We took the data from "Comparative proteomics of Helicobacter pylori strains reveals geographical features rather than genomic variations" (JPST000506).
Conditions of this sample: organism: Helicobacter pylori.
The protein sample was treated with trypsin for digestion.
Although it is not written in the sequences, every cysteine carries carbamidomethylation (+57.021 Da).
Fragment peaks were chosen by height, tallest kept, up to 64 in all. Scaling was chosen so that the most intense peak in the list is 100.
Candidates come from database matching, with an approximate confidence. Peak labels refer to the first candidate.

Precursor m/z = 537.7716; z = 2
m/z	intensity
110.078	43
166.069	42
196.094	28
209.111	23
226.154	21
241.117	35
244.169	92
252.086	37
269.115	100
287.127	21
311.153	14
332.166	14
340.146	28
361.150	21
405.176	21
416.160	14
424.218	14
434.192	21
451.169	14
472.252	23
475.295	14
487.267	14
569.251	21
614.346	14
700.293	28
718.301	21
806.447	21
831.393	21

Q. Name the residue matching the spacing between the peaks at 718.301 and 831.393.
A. The interval measures 113.092 and matches leucine or isoleucine (L/I), residue mass 113.084.

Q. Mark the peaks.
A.
y2 +PK 244.17
y7 806.45
y8++ +H 472.25
b3 +MHA 340.15
b6 +QSY 718.30
b7 +L 831.39
b4-NH3 451.17
b5-H2O++ 269.12
b6-H2O 700.29
a2 241.12

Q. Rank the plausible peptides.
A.
1. MHAQSYLPK (0.99)